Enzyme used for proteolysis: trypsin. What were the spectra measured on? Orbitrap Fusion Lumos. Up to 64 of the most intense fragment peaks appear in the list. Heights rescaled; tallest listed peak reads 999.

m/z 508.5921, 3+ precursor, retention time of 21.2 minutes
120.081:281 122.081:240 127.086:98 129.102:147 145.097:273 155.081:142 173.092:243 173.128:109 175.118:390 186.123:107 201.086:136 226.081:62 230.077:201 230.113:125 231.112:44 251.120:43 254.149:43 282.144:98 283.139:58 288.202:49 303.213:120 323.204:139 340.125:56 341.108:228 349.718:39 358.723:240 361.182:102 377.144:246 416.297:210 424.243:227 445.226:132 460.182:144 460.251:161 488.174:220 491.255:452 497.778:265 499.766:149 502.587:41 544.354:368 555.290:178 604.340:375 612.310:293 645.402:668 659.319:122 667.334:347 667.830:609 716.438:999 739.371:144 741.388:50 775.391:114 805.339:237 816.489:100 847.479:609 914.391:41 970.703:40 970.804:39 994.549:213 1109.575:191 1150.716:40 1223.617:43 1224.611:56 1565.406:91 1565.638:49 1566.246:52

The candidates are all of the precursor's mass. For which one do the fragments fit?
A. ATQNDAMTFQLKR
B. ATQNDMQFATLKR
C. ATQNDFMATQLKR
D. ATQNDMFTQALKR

C fits best.

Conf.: very strong, 99%
Peak identities: 175.118 -> y1 | 303.213 -> y2 | 416.297 -> y3 | 544.354 -> y4 | 645.402 -> y5 | 323.204 -> y5++ | 716.438 -> y6 | 358.723 -> y6++ | 847.479 -> y7 | 424.243 -> y7++ | 994.549 -> y8 | 497.778 -> y8++ | 1109.575 -> y9 | 555.290 -> y9++ | 1223.617 -> y10 | 612.310 -> y10++ | 173.092 -> b2 | 349.718 -> y6-H2O++ | 667.334 -> y11-H2O++ | 667.830 -> y11-NH3++ | 155.081 -> b2-H2O | 283.139 -> b3-H2O | 145.097 -> a2 | 502.587 -> precursor-H2O+++ | 230.077 -> int(ND) | 230.113 -> int(TQ) | 377.144 -> int(NDF) | 120.081 -> imm. F | 1224.611 -> y10 isotope